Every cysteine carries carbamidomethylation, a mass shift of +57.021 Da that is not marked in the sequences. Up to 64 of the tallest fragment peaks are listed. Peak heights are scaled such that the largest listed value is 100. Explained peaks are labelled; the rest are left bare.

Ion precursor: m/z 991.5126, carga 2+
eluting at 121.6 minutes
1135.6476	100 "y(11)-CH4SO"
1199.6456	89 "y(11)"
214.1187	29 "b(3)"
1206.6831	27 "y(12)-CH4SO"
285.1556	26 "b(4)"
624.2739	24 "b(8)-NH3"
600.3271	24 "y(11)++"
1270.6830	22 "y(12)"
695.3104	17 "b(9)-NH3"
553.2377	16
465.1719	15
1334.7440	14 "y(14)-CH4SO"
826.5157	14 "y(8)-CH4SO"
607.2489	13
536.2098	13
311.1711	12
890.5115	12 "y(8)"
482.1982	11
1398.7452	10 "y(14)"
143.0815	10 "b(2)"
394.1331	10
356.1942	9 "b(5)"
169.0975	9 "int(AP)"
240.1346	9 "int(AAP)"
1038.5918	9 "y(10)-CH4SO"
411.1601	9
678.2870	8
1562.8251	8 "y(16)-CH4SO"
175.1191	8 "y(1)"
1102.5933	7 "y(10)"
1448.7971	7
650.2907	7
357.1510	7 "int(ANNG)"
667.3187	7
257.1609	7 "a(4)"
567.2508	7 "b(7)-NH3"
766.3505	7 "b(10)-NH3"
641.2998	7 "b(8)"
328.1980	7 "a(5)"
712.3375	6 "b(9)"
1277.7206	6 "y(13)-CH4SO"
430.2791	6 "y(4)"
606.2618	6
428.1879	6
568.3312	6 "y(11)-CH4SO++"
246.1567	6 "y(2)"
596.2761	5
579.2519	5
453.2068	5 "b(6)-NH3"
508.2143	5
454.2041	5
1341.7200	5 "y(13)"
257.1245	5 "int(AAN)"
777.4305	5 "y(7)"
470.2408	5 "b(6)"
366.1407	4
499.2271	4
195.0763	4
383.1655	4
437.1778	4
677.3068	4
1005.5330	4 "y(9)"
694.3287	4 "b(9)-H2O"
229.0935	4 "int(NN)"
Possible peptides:
1) AAAAANNGAAPPDLSLM(ox)ALAR (prob. 0.99)
Theoretical neutral mass: 1981.0051 Da
Share of listed intensity explained: 76%
Backbone bonds with an ion: 16 of 20
Source protein: Cytochrome c domain-containing protein (cyc-1, Q18853)
Protein's organism: Caenorhabditis elegans
Precursor neutral mass: 1981.011 Da

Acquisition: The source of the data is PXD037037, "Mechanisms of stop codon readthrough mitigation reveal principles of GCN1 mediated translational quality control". Organisms in this study: Caenorhabditis elegans and Homo sapiens. Protein digestion was performed with trypsin. Mass spectrometer Q Exactive HF, fragmentation HCD.